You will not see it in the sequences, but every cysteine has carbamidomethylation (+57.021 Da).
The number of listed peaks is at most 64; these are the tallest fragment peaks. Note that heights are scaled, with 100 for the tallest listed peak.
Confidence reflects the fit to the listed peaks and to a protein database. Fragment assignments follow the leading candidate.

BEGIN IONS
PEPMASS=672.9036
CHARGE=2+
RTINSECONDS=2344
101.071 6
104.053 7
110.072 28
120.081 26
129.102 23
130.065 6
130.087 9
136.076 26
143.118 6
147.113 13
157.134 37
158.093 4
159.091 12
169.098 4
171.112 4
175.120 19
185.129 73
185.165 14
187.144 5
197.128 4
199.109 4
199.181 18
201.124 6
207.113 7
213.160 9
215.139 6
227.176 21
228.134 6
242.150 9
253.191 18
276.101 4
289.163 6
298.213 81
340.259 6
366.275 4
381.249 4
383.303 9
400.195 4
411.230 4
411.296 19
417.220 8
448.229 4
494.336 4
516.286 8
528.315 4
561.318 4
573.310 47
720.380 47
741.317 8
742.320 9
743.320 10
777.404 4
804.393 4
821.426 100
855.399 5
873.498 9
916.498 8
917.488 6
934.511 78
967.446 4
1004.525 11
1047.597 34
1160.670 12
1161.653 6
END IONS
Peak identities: y1 +R 175.120, y2 +N 289.163, y3 +Q 417.220, y4 +V 516.286, y5 +G 573.310, y6 +F 720.380, y7 +T 821.426, y8 +L 934.511, y9 +L 1047.597, y10 +L 1160.670, b2 +AL 185.129, b3 +L 298.213, b4 +L 411.296, y1-17 158.093, y3-17 400.195, y7-17 804.393, y8-18 916.498, y8-17 917.488, a2 157.134, a4 383.303, int(LT-28) 187.144, int(LT-18) 197.128, int(LL-28) 199.181, int(LT) 215.139, int(LL) 227.176, int(VQ) 228.134, int(LLL) 340.259, imm Q 101.071, imm F 120.081
Rank 1: ALLLLTFGVQNR (very strong, 99%)
Calculated mass: 1343.7925 Da
Precursor error: +0.1 ppm
Matched intensity: 70%
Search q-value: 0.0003
Protein match: Inositol-1-monophosphatase (M513_01747, A0A085NT30)
Residues: 156-167
Taxon: Trichuris suis
Order not fixed by the main ion series: A1-L2

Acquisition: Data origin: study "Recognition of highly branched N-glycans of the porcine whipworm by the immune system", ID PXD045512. Sampled organism(s): Trichuris suis. Cleaved with trypsin. Spectra were acquired on Q Exactive.